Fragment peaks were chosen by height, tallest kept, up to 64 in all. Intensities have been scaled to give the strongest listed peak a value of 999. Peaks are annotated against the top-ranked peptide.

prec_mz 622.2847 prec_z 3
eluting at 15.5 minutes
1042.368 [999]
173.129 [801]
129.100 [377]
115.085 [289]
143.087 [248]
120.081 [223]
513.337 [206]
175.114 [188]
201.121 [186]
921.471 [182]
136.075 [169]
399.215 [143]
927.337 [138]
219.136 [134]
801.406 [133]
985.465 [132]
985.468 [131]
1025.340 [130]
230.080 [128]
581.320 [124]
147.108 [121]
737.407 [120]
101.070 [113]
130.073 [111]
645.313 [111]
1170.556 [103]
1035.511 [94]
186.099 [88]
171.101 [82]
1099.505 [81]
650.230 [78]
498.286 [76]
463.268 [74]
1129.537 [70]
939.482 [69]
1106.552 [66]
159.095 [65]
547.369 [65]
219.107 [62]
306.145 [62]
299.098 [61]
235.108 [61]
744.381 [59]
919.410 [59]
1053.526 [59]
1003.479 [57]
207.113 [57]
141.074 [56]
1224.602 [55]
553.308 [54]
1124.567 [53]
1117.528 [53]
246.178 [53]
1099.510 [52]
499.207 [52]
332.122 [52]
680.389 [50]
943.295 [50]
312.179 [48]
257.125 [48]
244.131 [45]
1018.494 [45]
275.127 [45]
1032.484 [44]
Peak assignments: 312.179 y2; 399.215 y3; 498.286 y4; 645.313 y5; 744.381 y6; 801.406 y7; 1003.479 y8; 1117.528 y9; 257.125 b3; 581.320 y5-CH4SO; 680.389 y6-CH4SO; 737.407 y7-CH4SO; 939.482 y8-CH4SO; 985.468 y8-H2O; 1053.526 y9-CH4SO; 1099.510 y9-H2O; 1124.567 y10-CH4SO; 1170.556 y10-H2O; 115.085 a2; 120.081 F immonium
Best match: AANDSFAANW(+15.99)GVM(+15.99)VSHR
Match confidence: highly likely
Next best: none close
Mods: oxidation on W10 and oxidation on M13 | Chemical formula: C79H117N25O26S | Theoretical neutral mass: 1863.8322 Da | Share of listed intensity explained: 25% | Bond coverage: 9 of 16 | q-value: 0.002 | Residues the ladder does not order: A1-N3, D4-A8, H16-R17

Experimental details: Proteins were proteolysed with trypsin.